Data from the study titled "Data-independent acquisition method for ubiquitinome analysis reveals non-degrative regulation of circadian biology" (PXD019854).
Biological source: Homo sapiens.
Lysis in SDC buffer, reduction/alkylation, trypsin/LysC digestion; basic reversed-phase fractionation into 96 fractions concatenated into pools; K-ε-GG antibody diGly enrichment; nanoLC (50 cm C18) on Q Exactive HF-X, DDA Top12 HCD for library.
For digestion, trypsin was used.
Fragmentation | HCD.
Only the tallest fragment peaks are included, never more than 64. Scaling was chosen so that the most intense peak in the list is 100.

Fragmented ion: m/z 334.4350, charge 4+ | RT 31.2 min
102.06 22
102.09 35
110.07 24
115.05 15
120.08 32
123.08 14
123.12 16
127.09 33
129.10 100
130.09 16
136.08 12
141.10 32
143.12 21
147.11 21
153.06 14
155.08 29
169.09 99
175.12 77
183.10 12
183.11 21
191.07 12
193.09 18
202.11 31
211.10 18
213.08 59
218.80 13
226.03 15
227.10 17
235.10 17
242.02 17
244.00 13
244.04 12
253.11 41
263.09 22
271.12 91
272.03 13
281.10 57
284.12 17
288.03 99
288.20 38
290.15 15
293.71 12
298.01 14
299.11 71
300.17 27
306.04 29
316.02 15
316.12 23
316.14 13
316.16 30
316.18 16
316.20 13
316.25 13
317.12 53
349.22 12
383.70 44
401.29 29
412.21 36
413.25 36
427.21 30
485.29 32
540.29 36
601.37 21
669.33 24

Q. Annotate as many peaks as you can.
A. {"y1 +R": 175.12, "y2 +D": 290.15, "y3 +H": 427.21, "y4 +L": 540.29, "y5 +E": 669.33, "y6²⁺ +P": 383.70, "y7²⁺ +G": 412.21, "b2 +K(gg)G": 300.17, "b3 +L": 413.25, "imm E": 102.06, "imm H": 110.07}

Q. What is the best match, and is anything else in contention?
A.
#1 K(gg)GLVGPELHDR | secure, 99%

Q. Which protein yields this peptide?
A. Plectin (PLEC, Q15149), residues 3887 to 3897.